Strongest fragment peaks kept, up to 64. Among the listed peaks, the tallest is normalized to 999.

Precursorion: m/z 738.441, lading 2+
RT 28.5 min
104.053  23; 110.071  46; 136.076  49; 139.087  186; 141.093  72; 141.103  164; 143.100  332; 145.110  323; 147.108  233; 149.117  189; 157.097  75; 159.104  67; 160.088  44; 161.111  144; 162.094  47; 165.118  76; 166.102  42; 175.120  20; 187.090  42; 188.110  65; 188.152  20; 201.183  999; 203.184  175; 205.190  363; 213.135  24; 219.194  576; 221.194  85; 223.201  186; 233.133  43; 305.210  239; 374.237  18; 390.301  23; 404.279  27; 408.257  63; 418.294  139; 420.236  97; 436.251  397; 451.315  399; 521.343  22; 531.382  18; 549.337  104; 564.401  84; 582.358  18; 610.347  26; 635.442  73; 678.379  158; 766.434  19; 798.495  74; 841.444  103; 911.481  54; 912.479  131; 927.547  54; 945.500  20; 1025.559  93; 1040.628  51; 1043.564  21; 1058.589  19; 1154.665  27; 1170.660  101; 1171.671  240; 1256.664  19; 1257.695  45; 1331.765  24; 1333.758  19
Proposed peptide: [iTRAQ8plex]-MLEYALK[iTRAQ8plex]
Certainty: high
Mods: an iTRAQ 8-plex tag on the N-terminus and an iTRAQ 8-plex tag on K7; Formula: C54[13C]14H114N14[15N]2O17S; Calculated monoisotopic mass: 1474.8679 Da; Bond coverage: 6 of 6; Neutral mass: 1474.867 Da; Order taken from the database: none
Peaks accounted for:
104.053 → immonium M
136.076 → immonium Y
305.210 → whole tag
408.257 → a1
436.251 → b1
451.315 → y1
521.343 → a2
549.337 → b2
564.401 → y2
635.442 → y3
678.379 → b3
798.495 → y4
841.444 → b4
912.479 → b5
927.547 → y5
1025.559 → b6
1040.628 → y6

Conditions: The sample material stems from Acanthochromis polyacanthus. Conditions of this sample: material: whole brain; time: juvenile, 5 weeks old; extract: protein, tryptic peptides, SCX fractionated; mixed channels: control and elevated CO2 (short-term, long-term, inter-generational) for sensitive and tolerant parental phenotypes. The protease used was trypsin. Acquisition was done on Q Exactive HF.